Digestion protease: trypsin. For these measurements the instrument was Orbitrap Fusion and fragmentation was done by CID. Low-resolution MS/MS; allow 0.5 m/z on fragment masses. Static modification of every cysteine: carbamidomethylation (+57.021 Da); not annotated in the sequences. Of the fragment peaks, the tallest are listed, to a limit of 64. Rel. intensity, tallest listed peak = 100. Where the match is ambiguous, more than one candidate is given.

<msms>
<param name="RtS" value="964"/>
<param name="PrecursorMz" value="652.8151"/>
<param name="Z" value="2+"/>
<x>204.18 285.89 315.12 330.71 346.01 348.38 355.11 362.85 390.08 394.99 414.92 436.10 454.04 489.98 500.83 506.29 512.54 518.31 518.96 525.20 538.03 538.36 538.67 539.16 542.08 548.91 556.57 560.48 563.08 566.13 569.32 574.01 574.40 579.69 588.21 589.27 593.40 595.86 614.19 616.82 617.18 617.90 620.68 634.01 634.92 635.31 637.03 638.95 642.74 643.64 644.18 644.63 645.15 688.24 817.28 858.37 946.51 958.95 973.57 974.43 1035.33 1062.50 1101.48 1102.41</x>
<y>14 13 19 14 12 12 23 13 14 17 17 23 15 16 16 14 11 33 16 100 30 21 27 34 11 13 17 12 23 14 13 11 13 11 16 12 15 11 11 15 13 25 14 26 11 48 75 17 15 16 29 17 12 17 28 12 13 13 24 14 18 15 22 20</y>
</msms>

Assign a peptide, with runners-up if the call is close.
SRSQDNEGVQGK (confidence 99%)

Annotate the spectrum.
| m/z | ion |
|---|---|
| 817.28 | b7 |
| 973.57 | b9 |
| 1101.48 | b10 |
| 315.12 | y3-NH3 |
| 688.24 | b6 |
| 643.64 | precursor-H2O++ |
| 204.18 | y2 |
| 574.40 | b5 |
| 617.18 | y6 |

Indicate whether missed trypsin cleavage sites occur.
Yes; the enzyme missed 1, after R2.

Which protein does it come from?
(thale cress) hypothetical protein (AT9943_LOCUS18664, A0A7G2F6T4), residues 549 to 560 (other genes whose proteins hold it: 2).